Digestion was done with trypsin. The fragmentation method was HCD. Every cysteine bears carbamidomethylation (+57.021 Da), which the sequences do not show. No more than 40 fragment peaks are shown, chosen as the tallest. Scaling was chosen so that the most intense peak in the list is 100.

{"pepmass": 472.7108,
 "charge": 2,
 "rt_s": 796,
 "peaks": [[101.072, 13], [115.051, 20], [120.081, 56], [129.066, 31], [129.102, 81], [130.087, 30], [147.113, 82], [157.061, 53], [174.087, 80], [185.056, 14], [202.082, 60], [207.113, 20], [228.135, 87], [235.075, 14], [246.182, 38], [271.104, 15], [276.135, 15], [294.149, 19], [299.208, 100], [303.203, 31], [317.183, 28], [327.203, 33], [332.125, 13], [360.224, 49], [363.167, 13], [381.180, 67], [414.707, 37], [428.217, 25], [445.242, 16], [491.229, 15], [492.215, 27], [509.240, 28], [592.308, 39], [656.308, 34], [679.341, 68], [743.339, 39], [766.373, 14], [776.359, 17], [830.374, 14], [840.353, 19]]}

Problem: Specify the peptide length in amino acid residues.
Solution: Number of residues: 8.

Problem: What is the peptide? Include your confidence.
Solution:
- NSSFQSM[Oxidation]K | 99%

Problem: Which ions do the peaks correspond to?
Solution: 101.072 immonium Q | 120.081 immonium F | 129.102 y1-H2O+ | 130.087 y1-NH3+ | 147.113 y1+ | 174.087 a2+ | 185.056 b2-NH3+ | 202.082 b2+ | 235.075 internal-SM[Oxidation] | 271.104 b3-H2O+ | 276.135 internal-FQ | 294.149 y2+ | 317.183 y3-CH4SO+ | 363.167 y3-H2O+ | 381.180 y3+ | 445.242 y4-CH4SO+ | 491.229 y4-H2O+ | 492.215 y4-NH3+ | 509.240 y4+ | 592.308 y5-CH4SO+ | 656.308 y5+ | 679.341 y6-CH4SO+ | 743.339 y6+ | 766.373 y7-CH4SO+ | 830.374 y7+

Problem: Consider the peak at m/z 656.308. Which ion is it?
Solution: The identity of the m/z 656.308 peak is y5+: the last 5 residues (FQSMK), charge 1+.

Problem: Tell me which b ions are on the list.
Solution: b2.

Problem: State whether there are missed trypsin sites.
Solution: Count: 0.